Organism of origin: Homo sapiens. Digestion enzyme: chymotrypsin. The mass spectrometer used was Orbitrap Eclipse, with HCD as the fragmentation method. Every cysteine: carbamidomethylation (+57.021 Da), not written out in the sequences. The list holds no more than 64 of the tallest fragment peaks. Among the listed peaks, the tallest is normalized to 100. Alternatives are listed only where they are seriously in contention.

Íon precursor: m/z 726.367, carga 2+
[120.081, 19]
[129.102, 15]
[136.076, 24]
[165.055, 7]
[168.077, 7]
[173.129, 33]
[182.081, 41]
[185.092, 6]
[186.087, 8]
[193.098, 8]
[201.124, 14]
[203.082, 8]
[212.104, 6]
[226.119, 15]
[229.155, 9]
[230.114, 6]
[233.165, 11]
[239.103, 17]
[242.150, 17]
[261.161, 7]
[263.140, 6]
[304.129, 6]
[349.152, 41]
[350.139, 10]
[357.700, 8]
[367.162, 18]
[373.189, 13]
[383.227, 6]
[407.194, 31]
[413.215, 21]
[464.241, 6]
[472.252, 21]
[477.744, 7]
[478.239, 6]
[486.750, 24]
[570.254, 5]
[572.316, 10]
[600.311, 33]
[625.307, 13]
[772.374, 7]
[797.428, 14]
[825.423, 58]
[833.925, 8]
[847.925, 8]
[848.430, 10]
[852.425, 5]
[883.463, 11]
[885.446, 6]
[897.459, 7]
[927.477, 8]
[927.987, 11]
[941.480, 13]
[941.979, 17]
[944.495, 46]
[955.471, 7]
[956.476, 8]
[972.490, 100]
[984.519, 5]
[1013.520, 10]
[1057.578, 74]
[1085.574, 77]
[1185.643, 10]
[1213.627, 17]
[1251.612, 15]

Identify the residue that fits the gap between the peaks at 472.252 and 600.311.
Gap of 128.059 observed, consistent with residue mass 128.059 for glutamine (Q).

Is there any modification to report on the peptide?
Nope.

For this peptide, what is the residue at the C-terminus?
Y, that is, tyrosine.

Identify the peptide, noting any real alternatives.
{"TVDRQPQFIQGY": "high"}

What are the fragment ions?
972.490 (b8), 1085.574 (b9), 1057.578 (a9), 825.423 (b7), 944.495 (a8), 349.152 (y3-H2O), 182.081 (y1), 600.311 (b5), 173.129 (a2), 486.750 (b8 2+), 136.076 (imm Y), 472.252 (b4), 413.215 (b7 2+), 120.081 (imm F), 367.162 (y3), 239.103 (y2), 1213.627 (b10), 242.150 (internal IQ), 226.119 (internal QP), 1251.612 (y10), 201.124 (b2), 797.428 (a7), 373.189 (internal PQF), 233.165 (internal FI-CO), 572.316 (a5), 350.139 (y3-NH3), 1185.643 (a10), 186.087 (internal QG), 956.476 (b8-NH3 iso1), 955.471 (b8-NH3), 261.161 (internal FI), 477.744 (b8-H2O 2+), 478.239 (b8-NH3 2+), 852.425 (y7)